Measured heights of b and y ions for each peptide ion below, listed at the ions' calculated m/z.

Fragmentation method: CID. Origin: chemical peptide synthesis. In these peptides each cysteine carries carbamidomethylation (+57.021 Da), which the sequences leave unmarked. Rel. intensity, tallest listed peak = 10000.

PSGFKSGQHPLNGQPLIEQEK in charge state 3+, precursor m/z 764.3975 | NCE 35
242.11 : 202 <b_3>
259.14 : 303 <b_5^2>
276.16 : 505 <y_2>
302.66 : 202 <b_6^2>
323.67 : 202 <y_5^2>
331.17 : 202 <b_7^2>
380.22 : 202 <y_6^2>
389.18 : 1010 <b_4>
404.21 : 606 <y_3>
428.74 : 606 <y_7^2>
463.73 : 1313 <b_9^2>
512.25 : 1010 <b_10^2>
517.28 : 1111 <b_5>
521.28 : 303 <y_9^2>
533.26 : 2222 <y_4>
568.80 : 3940 <b_11^2>
578.30 : 707 <y_10^2>
604.31 : 505 <b_6>
625.82 : 1919 <b_12^2>
634.85 : 606 <y_11^2>
646.34 : 1414 <y_5>
654.33 : 1515 <b_13^2>
661.33 : 606 <b_7>
683.37 : 5151 <y_12^2>
718.36 : 9395 <b_14^2>
751.90 : 909 <y_13^2>
759.42 : 202 <y_6>
789.39 : 1010 <b_8>
815.93 : 606 <y_14^2>
823.43 : 2222 <b_16^2>
844.44 : 1111 <y_15^2>
856.48 : 10000 <y_7>
879.97 : 2627 <b_17^2>
887.96 : 4243 <y_16^2>
926.45 : 8789 <b_9>
944.49 : 3333 <b_18^2>
952.01 : 1718 <y_17^2>
984.54 : 1010 <y_8>
1008.52 : 1818 <b_19^2>
1023.50 : 808 <b_10>
1025.54 : 1313 <y_18^2>
1041.56 : 2827 <y_9>
1054.05 : 2122 <y_19^2>
1073.04 : 2627 <b_20^2>
1097.57 : 1818 <y_20^2>
1136.58 : 303 <b_11>
1155.60 : 4243 <y_10>
1250.63 : 202 <b_12>
1268.68 : 606 <y_11>
1307.65 : 202 <b_13>
1365.74 : 1414 <y_12>
1435.71 : 606 <b_14>
1502.80 : 101 <y_13>

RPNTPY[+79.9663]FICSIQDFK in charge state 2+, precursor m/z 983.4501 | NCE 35
294.18 : 2000 <y_2>
368.20 : 800 <b_3>
409.21 : 1400 <y_3>
449.21 : 100 <y_7^2>
469.25 : 700 <b_4>
478.70 : 900 <b_7^2>
505.75 : 900 <y_8^2>
535.25 : 300 <b_8^2>
537.27 : 2300 <y_4>
566.30 : 1000 <b_5>
579.29 : 700 <y_9^2>
615.26 : 1100 <b_9^2>
650.35 : 1400 <y_5>
658.78 : 1200 <b_10^2>
700.80 : 800 <y_10^2>
715.32 : 500 <b_11^2>
737.38 : 2300 <y_6>
779.35 : 700 <b_12^2>
799.85 : 3501 <y_12^2>
809.33 : 2100 <b_6>
836.86 : 2300 <b_13^2>
897.41 : 2500 <y_7>
905.40 : 1801 <y_14^2>
910.40 : 9600 <b_14^2>
956.40 : 5298 <b_7>
1010.50 : 1700 <y_8>
1069.49 : 2400 <b_8>
1157.57 : 900 <y_9>
1229.52 : 1600 <b_9>
1400.60 : 2100 <y_10>
1429.63 : 700 <b_11>
1497.65 : 2700 <y_11>
1557.69 : 700 <b_12>
1598.70 : 5000 <y_12>
1672.72 : 2500 <b_13>
1712.74 : 10000 <y_13>
1819.79 : 700 <b_14>

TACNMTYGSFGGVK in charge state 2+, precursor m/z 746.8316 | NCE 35
303.20 : 200 <y_3>
333.12 : 300 <b_3>
360.22 : 800 <y_4>
447.17 : 300 <b_4>
458.23 : 100 <y_9^2>
507.29 : 1200 <y_5>
578.21 : 1700 <b_5>
580.77 : 400 <y_11^2>
594.32 : 1100 <y_6>
651.35 : 6099 <y_7>
660.79 : 10000 <y_12^2>
679.25 : 600 <b_6>
696.31 : 400 <y_13^2>
814.41 : 4199 <y_8>
842.32 : 800 <b_7>
899.34 : 300 <b_8>
915.46 : 6099 <y_9>
986.37 : 300 <b_9>
1046.50 : 1600 <y_10>
1133.44 : 200 <b_10>
1160.54 : 2000 <y_11>
1190.46 : 200 <b_11>
1320.57 : 600 <y_12>
1346.55 : 700 <b_13>

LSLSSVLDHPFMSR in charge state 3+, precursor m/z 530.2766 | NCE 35
201.12 : 700 <b_2>
387.69 : 100 <y_6^2>
401.24 : 300 <b_4>
445.20 : 400 <y_7^2>
501.74 : 600 <y_8^2>
551.28 : 900 <y_9^2>
594.80 : 2100 <y_10^2>
637.31 : 200 <y_5>
638.31 : 3000 <y_11^2>
694.85 : 10000 <y_12^2>
738.37 : 3501 <y_13^2>

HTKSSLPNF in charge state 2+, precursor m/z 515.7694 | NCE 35
166.09 : 400 <y_1>
239.11 : 1100 <b_2>
280.13 : 700 <y_2>
367.21 : 800 <b_3>
376.21 : 400 <b_7^2>
377.18 : 10000 <y_3>
433.23 : 4399 <b_8^2>
454.24 : 200 <b_4>
490.27 : 400 <y_4>
541.27 : 200 <b_5>
654.36 : 6699 <b_6>
751.41 : 600 <b_7>
792.43 : 1600 <y_7>
865.45 : 300 <b_8>
893.47 : 1500 <y_8>

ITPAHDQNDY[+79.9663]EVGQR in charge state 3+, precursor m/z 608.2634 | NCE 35
215.14 : 500 <b_2>
360.20 : 300 <y_3>
459.27 : 100 <y_4>
588.31 : 200 <y_5>
682.76 : 100 <b_11^2>
732.30 : 100 <b_12^2>
804.83 : 10000 <y_13^2>
831.34 : 100 <y_6>
855.35 : 300 <y_14^2>

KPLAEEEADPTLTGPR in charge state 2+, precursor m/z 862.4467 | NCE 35
329.19 : 200 <y_3>
339.24 : 300 <b_3>
410.28 : 400 <b_4>
430.24 : 200 <y_4>
539.32 : 500 <b_5>
540.76 : 200 <b_10^2>
543.32 : 300 <y_5>
591.29 : 100 <b_11^2>
644.37 : 200 <y_6>
647.83 : 200 <b_12^2>
668.36 : 600 <b_6>
693.33 : 200 <y_13^2>
698.35 : 200 <b_13^2>
741.43 : 10000 <y_7>
775.39 : 200 <b_15^2>
797.40 : 1200 <b_7>
798.40 : 4600 <y_15^2>
856.45 : 200 <y_8>
868.44 : 200 <b_8>
927.49 : 1100 <y_9>
983.47 : 5498 <b_9>
1056.53 : 1100 <y_10>
1080.52 : 200 <b_10>
1181.57 : 100 <b_11>
1185.57 : 1300 <y_11>
1294.65 : 200 <b_12>
1314.62 : 900 <y_12>
1385.65 : 1600 <y_13>
1395.70 : 200 <b_13>
1452.72 : 100 <b_14>
1498.74 : 700 <y_14>
1549.77 : 100 <b_15>
1595.79 : 400 <y_15>

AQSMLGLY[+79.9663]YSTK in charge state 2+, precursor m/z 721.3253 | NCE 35
248.16 : 100 <y_2>
287.14 : 500 <b_3>
335.19 : 200 <y_3>
418.18 : 400 <b_4>
456.20 : 100 <y_7^2>
498.26 : 1200 <y_4>
512.74 : 200 <y_8^2>
531.26 : 1700 <b_5>
578.26 : 200 <y_9^2>
588.28 : 500 <b_6>
621.78 : 1300 <y_10^2>
685.81 : 600 <y_11^2>
701.37 : 1600 <b_7>
741.29 : 2900 <y_5>
854.37 : 1200 <y_6>
911.39 : 10000 <y_7>
944.39 : 800 <b_8>
1024.48 : 3601 <y_8>
1107.46 : 300 <b_9>
1155.52 : 1200 <y_9>
1194.49 : 300 <b_10>
1242.55 : 3701 <y_10>
1295.54 : 500 <b_11>

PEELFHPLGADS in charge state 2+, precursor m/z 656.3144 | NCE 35
221.08 : 300 <y_2>
227.10 : 1100 <b_2>
349.14 : 300 <y_4>
356.15 : 1600 <b_3>
377.18 : 100 <b_6^2>
425.71 : 100 <b_7^2>
462.22 : 300 <y_5>
469.23 : 1300 <b_4>
482.25 : 700 <b_8^2>
510.76 : 600 <b_9^2>
543.27 : 200 <y_10^2>
546.28 : 1400 <b_10^2>
559.27 : 7100 <y_6>
603.79 : 10000 <b_11^2>
607.79 : 100 <y_11^2>
616.30 : 1300 <b_5>
696.33 : 1899 <y_7>
753.36 : 7300 <b_6>
843.40 : 2200 <y_8>
850.41 : 300 <b_7>
956.48 : 1500 <y_9>
963.49 : 1700 <b_8>
1020.51 : 300 <b_9>
1085.53 : 2800 <y_10>
1091.55 : 800 <b_10>
1206.58 : 100 <b_11>
1214.57 : 600 <y_11>

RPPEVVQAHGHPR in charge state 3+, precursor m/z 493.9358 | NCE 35
175.12 : 700 <y_1>
233.63 : 100 <y_4^2>
254.16 : 1100 <b_2>
272.17 : 2800 <y_2>
290.17 : 200 <b_5^2>
302.16 : 5098 <y_5^2>
337.68 : 1400 <y_6^2>
339.70 : 1700 <b_6^2>
401.71 : 400 <y_7^2>
403.73 : 2100 <b_7^2>
409.23 : 2300 <y_3>
439.25 : 3401 <b_8^2>
451.24 : 900 <y_8^2>
466.25 : 10000 <y_4>
480.26 : 2100 <b_4>
500.78 : 300 <y_9^2>
507.78 : 2300 <b_9^2>
536.29 : 2500 <b_10^2>
579.32 : 4299 <b_5>
603.31 : 6401 <y_5>
604.82 : 4399 <b_11^2>
613.82 : 2700 <y_11^2>
653.34 : 900 <b_12^2>
662.35 : 9199 <y_12^2>
674.35 : 4199 <y_6>
678.39 : 3201 <b_6>
802.41 : 1700 <y_7>
806.45 : 2200 <b_7>
877.49 : 3999 <b_8>
901.48 : 200 <y_8>
1014.55 : 100 <b_9>
1071.57 : 300 <b_10>

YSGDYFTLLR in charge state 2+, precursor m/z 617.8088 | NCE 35
175.12 : 200 <y_1>
251.10 : 2300 <b_2>
288.20 : 1100 <y_2>
308.12 : 100 <b_3>
401.29 : 1500 <y_3>
406.74 : 200 <y_6^2>
423.15 : 2500 <b_4>
502.33 : 4199 <y_4>
536.28 : 300 <y_9^2>
586.21 : 2200 <b_5>
649.40 : 6802 <y_5>
733.28 : 1300 <b_6>
812.47 : 4500 <y_6>
834.33 : 300 <b_7>
927.49 : 1100 <y_7>
947.41 : 600 <b_8>
984.51 : 10000 <y_8>
1060.50 : 600 <b_9>
1071.55 : 2500 <y_9>

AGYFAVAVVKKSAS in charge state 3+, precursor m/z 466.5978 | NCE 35
292.13 : 800 <b_3>
395.25 : 200 <y_8^2>
439.20 : 400 <b_4>
444.78 : 600 <y_9^2>
480.30 : 2800 <y_10^2>
510.23 : 100 <b_5>
553.83 : 10000 <y_11^2>
635.36 : 3899 <y_12^2>
663.87 : 2300 <y_13^2>

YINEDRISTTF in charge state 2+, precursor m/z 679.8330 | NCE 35
267.13 : 3962 <y_2>
277.15 : 2264 <b_2>
368.18 : 1132 <y_3>
391.20 : 944 <b_3>
420.22 : 378 <y_7^2>
455.21 : 1510 <y_4>
496.25 : 566 <b_8^2>
520.24 : 1321 <b_4>
541.76 : 1698 <y_9^2>
546.77 : 566 <b_9^2>
568.30 : 944 <y_5>
597.29 : 4341 <b_10^2>
598.30 : 378 <y_10^2>
635.27 : 944 <b_5>
724.40 : 1132 <y_6>
791.37 : 1887 <b_6>
839.43 : 2452 <y_7>
904.45 : 6792 <b_7>
968.47 : 1698 <y_8>
991.48 : 5283 <b_8>
1082.51 : 10000 <y_9>
1092.53 : 6226 <b_9>
1193.58 : 1510 <b_10>
1195.60 : 189 <y_10>

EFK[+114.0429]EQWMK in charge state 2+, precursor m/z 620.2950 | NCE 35
277.12 : 1500 <b_2>
278.15 : 2600 <y_2>
361.17 : 200 <y_5^2>
464.23 : 5698 <y_3>
481.72 : 900 <b_6^2>
482.24 : 8501 <y_6^2>
519.26 : 3501 <b_3>
547.24 : 700 <b_7^2>
555.77 : 3601 <y_7^2>
592.29 : 7598 <y_4>
648.30 : 600 <b_4>
721.33 : 10000 <y_5>
776.36 : 500 <b_5>
962.44 : 900 <b_6>
963.47 : 2700 <y_6>
1093.48 : 1899 <b_7>